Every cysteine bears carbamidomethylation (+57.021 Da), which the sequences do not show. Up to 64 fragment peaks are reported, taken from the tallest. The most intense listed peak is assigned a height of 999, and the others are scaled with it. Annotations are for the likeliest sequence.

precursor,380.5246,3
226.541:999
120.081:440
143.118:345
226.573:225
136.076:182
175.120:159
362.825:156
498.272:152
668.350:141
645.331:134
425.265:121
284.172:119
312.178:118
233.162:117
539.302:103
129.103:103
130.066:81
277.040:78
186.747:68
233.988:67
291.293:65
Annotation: 175.120 [y1 +R]; 312.178 [y2 +H]; 425.265 [y3 +I]; 539.302 [y4 +N]; 668.350 [y5 +E]; 143.118 [a2]
Likeliest peptide: GIDWENIHR
Match confidence: 99%
Theoretical neutral mass: 1138.5520 Da | Bond coverage: 5 of 8 | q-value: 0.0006 | Measured neutral mass: 1138.552 Da | Residues the ladder does not order: G1-W4

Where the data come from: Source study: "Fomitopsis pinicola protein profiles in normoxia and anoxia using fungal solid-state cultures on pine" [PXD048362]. Organism: Fomitopsis pinicola. The protein sample was treated with trypsin for digestion. MS instrument: Orbitrap Exploris 480.